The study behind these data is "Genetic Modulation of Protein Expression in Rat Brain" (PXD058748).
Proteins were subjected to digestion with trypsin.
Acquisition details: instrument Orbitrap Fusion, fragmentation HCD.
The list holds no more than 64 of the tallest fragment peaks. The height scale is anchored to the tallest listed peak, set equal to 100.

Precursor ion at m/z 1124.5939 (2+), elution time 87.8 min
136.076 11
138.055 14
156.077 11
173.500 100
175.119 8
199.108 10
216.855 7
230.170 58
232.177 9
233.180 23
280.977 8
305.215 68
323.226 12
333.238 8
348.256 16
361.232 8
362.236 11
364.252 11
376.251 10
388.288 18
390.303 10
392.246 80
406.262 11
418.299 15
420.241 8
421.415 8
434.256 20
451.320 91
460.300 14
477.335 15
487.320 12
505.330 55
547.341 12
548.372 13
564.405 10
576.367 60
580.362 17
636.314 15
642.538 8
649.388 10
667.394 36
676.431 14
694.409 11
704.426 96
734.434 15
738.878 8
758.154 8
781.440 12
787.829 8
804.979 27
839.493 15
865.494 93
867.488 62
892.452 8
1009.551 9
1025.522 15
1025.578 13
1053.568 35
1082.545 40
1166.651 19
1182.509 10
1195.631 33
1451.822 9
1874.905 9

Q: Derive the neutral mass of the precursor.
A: By the relation M = (m/z − 1.00728) × 2, M is 2247.173 Da.

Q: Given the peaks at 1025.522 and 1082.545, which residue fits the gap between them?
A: The spacing of 57.023 matches glycine (G), whose residue mass is 57.021.

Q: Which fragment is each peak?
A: y(1) +K(tmtpro) (451.320), y(2) +E (580.362), y(3) +S (667.394), y(5) +PT (865.494), y(6) +C(cam) (1025.522), y(7) +G (1082.545), y(8) +L (1195.631), b(1) +(tmtpro)-S (392.246), b(2) +I (505.330), b(3) +A (576.367), b(4) +Q (704.426), b(5) +Y (867.488), b(6) +W (1053.568), b(7) +L (1166.651), y(3)-H2O (649.388), b(2)-H2O (487.320), a(1) (364.252), a(2) (477.335), a(3) (548.372), a(4) (676.431), a(5) (839.493), a(6) (1025.578), internal-PT (199.108), Y immonium (136.076), whole tag (305.215)

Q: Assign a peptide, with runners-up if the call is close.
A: (tmtpro)-SIAQYWLGC(cam)PTSEK(tmtpro) (very strong, 99%)

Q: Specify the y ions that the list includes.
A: y1, y2, y3, y5, y6, y7 and y8.

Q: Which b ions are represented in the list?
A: b1, b2, b3, b4, b5, b6 and b7.